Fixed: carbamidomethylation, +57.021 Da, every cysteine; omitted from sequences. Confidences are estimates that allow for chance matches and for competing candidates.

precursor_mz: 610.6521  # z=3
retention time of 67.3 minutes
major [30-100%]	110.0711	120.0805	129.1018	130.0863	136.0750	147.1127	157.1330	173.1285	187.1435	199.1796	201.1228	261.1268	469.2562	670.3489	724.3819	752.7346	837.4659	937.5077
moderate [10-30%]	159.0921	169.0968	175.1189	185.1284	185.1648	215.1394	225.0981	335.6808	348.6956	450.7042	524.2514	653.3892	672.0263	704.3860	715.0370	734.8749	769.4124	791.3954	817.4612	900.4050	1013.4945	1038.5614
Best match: PSFTHAMQLLSVEIEK (70%)
Neutral mass: 1828.934 Da
Annotation: 110.0711 -> imm(H), 120.0805 -> imm(F), 129.1018 -> y(1)-18, 130.0863 -> y(1)-17, 147.1127 -> y(1), 450.7042 -> b(8)(2+), 704.3860 -> y(6), 817.4612 -> y(7), 900.4050 -> b(8), 1013.4945 -> b(9)

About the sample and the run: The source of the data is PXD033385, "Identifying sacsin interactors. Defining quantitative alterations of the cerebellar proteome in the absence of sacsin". The study's record names Homo sapiens and Mus musculus. Experimental condition: strain: C57BL/6; material: cerebellum; genotype: wild type; extract: whole tissue lysate (8 M urea); method: Orbitrap Exploris 480. The protease here was trypsin. Fragmentation method: HCD.